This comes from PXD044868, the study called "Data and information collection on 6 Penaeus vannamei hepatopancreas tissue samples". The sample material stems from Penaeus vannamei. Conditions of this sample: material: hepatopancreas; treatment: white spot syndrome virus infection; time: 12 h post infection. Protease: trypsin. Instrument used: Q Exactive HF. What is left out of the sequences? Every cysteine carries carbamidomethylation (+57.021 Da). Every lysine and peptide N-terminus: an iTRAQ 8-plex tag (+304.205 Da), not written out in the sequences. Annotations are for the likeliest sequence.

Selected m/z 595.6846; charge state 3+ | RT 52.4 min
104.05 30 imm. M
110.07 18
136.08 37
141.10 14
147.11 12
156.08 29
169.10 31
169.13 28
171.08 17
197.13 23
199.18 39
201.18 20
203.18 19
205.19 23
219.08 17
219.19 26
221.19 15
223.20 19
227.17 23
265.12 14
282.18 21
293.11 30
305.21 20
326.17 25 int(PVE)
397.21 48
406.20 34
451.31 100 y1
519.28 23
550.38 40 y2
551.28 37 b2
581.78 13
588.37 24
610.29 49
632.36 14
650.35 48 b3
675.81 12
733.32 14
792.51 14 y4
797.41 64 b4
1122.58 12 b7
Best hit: MDVFPVEIVK
Confidence: 0.99
Calculated monoisotopic mass: 1784.0368 Da; Matched intensity: 34%; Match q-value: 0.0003; Organism: Penaeus vannamei; Neutral mass: 1784.032 Da; Stretches of unproven order: M1-D2, P5-V6